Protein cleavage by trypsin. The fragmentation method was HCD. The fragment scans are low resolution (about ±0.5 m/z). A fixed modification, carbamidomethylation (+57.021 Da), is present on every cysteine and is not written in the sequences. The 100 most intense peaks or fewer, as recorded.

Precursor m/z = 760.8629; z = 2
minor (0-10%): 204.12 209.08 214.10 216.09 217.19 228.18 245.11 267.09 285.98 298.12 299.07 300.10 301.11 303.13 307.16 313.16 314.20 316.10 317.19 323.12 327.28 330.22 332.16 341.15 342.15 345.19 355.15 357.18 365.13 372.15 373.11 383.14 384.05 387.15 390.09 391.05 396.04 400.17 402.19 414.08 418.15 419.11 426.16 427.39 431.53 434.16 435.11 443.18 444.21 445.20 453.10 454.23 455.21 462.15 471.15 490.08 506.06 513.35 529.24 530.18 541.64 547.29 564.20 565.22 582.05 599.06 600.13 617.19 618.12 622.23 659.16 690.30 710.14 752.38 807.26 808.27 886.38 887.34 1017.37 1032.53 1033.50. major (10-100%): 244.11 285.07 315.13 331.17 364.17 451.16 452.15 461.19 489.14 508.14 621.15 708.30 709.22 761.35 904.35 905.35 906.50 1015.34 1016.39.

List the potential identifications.
1) ASSGWQPVSGISGCK	99%

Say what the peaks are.
m/z 285.07: b4-H2O
m/z 303.13: b4
m/z 307.16: y2
m/z 364.17: y3
m/z 365.13: y3 isotope
m/z 434.16: y4-NH3
m/z 451.16: y4
m/z 452.15: y4 isotope
m/z 461.19: a5
m/z 471.15: b5-H2O
m/z 489.14: b5
m/z 564.20: y5
m/z 617.19: b6
m/z 621.15: y6
m/z 690.30: y7-H2O
m/z 708.30: y7
m/z 886.38: y9-H2O
m/z 904.35: y9
m/z 1032.53: y10